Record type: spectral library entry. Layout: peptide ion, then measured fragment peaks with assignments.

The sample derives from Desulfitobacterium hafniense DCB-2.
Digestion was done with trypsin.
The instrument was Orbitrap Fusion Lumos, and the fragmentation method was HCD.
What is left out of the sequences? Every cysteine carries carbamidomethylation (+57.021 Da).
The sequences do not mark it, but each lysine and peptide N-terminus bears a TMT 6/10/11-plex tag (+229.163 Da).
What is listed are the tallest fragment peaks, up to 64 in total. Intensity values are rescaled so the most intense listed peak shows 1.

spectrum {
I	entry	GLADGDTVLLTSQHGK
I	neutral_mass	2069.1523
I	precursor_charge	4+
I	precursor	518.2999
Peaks
[101.072 0.029] <imm(Q)>
[102.056 0.043]
[110.072 0.138] <imm(H)>
[120.082 0.069]
[136.077 0.075]
[173.057 0.029] <int DG>
[173.130 0.061] <int TV-CO>
[178.254 0.097]
[185.166 0.045] <int VL-CO>
[197.130 0.029] <int LT-H2O>
[199.182 0.088] <int LL-CO>
[201.125 0.035] <int TV>
[213.161 0.038] <int VL>
[215.141 0.050] <int LT>
[221.105 0.027]
[227.177 0.062] <int LL>
[230.172 0.161] <tag ion>
[249.100 0.031]
[256.095 0.035]
[258.101 0.027]
[275.127 0.104]
[285.684 0.216] <y3++>
[287.194 0.047] <b1>
[340.709 0.042]
[341.200 0.066] <y4-NH3++>
[366.706 0.040]
[370.202 0.037]
[372.284 0.050] <a2>
[376.279 0.182] <y1>
[385.092 0.036]
[389.211 0.028]
[393.230 0.095] <y5++>
[400.279 0.151] <b2>
[432.298 0.027]
[433.301 1.000] <y2>
[443.322 0.027] <a3>
[443.755 0.148] <y6++>
[456.757 0.075]
[471.317 0.171] <b3>
[491.291 0.034] <y7-H2O++>
[500.297 0.141] <y7++>
[503.240 0.057]
[532.370 0.254]
[548.279 0.091]
[556.839 0.171] <y8++>
[570.361 0.329] <y3>
[586.345 0.253] <b4>
[606.373 0.027] <y9++>
[643.366 0.108] <b5>
[650.310 0.044]
[681.395 0.030] <y4-NH3>
[698.420 0.033] <y4>
[740.384 0.035] <b6-H2O>
[758.394 0.447] <b6>
[779.353 0.059]
[785.453 0.071] <y5>
[815.416 0.107]
[831.448 0.045] <a7>
[841.432 0.207] <b7-H2O>
[859.443 0.211] <b7>
[880.402 0.037]
[886.501 0.066] <y6>
[908.396 0.164]
[958.512 0.063] <b8>
}
Probability correct: 99%